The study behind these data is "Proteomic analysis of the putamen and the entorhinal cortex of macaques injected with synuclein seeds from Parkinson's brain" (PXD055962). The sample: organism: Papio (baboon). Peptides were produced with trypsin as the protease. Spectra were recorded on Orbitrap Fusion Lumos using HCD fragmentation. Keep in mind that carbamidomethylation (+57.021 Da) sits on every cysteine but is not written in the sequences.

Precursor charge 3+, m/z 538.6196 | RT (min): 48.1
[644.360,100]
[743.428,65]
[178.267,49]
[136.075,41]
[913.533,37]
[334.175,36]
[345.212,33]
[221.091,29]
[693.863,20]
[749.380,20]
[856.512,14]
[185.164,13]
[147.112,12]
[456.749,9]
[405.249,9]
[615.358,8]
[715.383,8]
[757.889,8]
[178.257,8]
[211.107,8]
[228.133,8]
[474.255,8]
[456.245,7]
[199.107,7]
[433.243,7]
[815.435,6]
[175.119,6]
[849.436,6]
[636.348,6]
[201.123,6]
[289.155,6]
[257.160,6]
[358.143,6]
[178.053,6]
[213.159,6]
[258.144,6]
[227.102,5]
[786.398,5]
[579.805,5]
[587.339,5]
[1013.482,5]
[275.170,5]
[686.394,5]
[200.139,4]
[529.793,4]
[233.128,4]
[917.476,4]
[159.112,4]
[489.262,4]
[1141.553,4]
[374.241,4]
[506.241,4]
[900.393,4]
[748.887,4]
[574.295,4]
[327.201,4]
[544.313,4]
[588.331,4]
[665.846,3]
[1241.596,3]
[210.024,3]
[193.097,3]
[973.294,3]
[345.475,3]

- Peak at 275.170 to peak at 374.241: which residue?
  The gap comes to 99.071. The residue that fits is valine (V), residue mass 99.068.

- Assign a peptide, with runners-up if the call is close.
  VQDLGHGCIFLVQK
Estimated probability: 99%

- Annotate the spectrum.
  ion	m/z
y1	147.112
y2	275.170
y3	374.241
y10^2	579.805
y11^2	636.348
y12^2	693.863
y13^2	757.889
b2	228.133
b4	456.245
y2-H2O	257.160
y2-NH3	258.144
y8-NH3^2	474.255
y13-H2O^2	748.887
y13-NH3^2	749.380
b2-NH3	211.107
a2	200.139
Probable co-eluting peptide: YGLVGLEPTK (2+, m/z 538.80): b2 221.091, b3 334.175, y3 345.212, b4 433.243, y5 587.339, y6 644.360, y7 743.428, y8 856.512, y9 913.533